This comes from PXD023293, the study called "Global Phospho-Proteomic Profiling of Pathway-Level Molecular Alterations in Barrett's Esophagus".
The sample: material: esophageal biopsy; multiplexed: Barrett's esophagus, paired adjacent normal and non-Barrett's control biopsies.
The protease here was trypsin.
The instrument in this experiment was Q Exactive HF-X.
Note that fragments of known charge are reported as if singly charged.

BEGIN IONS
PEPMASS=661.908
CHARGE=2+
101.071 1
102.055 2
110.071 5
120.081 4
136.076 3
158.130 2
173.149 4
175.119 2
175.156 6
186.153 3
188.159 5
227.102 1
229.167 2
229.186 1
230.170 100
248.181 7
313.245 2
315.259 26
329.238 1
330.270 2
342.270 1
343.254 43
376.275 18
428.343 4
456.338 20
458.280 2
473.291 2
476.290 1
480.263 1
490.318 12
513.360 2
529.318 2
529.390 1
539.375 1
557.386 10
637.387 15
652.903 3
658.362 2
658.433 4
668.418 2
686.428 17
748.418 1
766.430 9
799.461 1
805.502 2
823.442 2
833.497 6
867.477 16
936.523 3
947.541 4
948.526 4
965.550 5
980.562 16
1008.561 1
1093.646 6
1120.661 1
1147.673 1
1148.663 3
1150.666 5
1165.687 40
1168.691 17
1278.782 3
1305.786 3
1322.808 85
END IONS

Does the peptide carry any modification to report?
Yes, it carries a TMT 6/10/11-plex tag on the N-terminus and a TMT 6/10/11-plex tag on K7.

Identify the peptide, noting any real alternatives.
(tmt)-LLTEFNK(tmt)
Chance of being right: 0.99
Close rivals: n/a

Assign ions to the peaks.
y_1 376.275 | y_2 490.318 | y_3 637.387 | y_4 766.430 | y_5 867.477 | y_6 980.562 | b_1 343.254 | b_2 456.338 | b_3 557.386 | b_4 686.428 | b_5 833.497 | b_6 947.541 | y_2-NH3 473.291 | y_4-H2O 748.418 | b_3-H2O 539.375 | b_4-H2O 668.418 | a_1 315.259 | a_2 428.343 | a_3 529.390 | a_4 658.433 | a_5 805.502 | prec-H2O++ 652.903 | prec 1322.808 | immonium E 102.055 | immonium F 120.081 | cleaved tag 230.170